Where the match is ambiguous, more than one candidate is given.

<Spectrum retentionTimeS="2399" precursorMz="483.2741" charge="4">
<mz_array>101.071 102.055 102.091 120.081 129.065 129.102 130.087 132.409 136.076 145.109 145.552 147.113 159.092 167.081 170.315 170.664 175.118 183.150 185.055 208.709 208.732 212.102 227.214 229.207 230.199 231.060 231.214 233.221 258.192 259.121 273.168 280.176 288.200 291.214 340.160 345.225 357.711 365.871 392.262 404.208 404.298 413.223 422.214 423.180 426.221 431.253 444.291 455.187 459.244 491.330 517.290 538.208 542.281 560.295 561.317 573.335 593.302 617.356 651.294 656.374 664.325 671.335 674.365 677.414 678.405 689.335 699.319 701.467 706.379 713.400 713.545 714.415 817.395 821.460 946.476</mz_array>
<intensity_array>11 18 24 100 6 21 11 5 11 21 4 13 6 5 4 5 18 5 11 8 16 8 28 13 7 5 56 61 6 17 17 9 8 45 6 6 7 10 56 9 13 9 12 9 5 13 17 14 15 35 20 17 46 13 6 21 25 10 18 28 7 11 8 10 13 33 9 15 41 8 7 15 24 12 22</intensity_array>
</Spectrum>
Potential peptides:
#1 [iTRAQ4plex]-LSVETTPNQDPLVTK[iTRAQ4plex] [99%]
Formula: C79[13C]6H144N20[15N]2O28; Error: +0.5 ppm; Matched intensity: 22%; Backbone bonds with an ion: 8 of 14; Neutral mass: 1929.067 Da; Residues the ladder does not order: T5-D10, P11-L12
Peaks accounted for: imm. Q (101.071); imm. E (102.055); tag ion (145.109); a(1) (230.199); b(1) (258.192); y(1) (291.214); b(2) (345.225); y(2) (392.262); b(3) (444.291); y(3) (491.330); b(4) (573.335); b(5)-H2O (656.374); y(5) (701.467)

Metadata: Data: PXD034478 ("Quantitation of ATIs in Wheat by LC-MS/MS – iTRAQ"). Organisms in this study: Triticum aestivum and Triticum turgidum subsp. durum. Recorded for this sample: material: wholemeal flour (grain); extract: total extractable protein (50% 1-propanol, Tris-HCl, DTT), tryptic peptides; itraq mix: control cultivar (114, 116) and ATI-silenced line (115, 117). Proteolysis: trypsin. Acquisition was done on Q Exactive HF.